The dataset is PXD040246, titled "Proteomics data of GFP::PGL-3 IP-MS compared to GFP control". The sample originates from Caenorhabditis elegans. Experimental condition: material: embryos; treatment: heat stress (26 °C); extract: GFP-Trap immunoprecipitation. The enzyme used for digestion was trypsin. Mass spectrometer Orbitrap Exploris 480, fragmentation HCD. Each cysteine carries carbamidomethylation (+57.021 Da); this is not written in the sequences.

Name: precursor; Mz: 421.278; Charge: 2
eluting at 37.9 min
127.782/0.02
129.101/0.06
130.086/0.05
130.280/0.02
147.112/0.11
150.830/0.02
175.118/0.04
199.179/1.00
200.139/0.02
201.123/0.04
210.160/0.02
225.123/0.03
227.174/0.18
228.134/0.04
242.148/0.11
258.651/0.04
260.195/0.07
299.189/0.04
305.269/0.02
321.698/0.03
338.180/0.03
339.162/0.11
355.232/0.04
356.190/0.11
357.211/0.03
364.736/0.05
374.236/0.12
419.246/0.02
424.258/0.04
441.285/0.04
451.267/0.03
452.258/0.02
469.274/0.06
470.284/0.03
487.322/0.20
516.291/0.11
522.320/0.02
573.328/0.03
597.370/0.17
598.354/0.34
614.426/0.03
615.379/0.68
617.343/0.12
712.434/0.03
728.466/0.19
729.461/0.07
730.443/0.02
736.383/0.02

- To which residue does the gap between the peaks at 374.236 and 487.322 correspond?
  The gap amounts to 113.086; the matching residue is leucine or isoleucine (L/I) at residue mass 113.084.

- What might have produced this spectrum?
  LIQLNIK - confident, 99%

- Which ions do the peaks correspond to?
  [(147.11, "y1"), (260.20, "y2"), (374.24, "y3"), (487.32, "y4"), (615.38, "y5"), (728.47, "y6"), (364.74, "y6^2"), (227.17, "b2"), (355.23, "b3"), (129.10, "y1-18"), (130.09, "y1-17"), (357.21, "y3-17"), (598.35, "y5-17"), (199.18, "a2"), (200.14, "int. LN-28"), (228.13, "int. LN"), (242.15, "int. IQ"), (356.19, "int. QLN"), (469.27, "int. IQLN")]

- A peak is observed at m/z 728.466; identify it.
  m/z 728.466 is labelled y6, which refers to the last 6 residues (IQLNIK), charge 1+.

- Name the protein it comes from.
  Hormone-sensitive lipase (hosl-1, Q966P1), residues 471 to 477.

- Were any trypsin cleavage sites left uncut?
  There are none.

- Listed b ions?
  b2 and b3.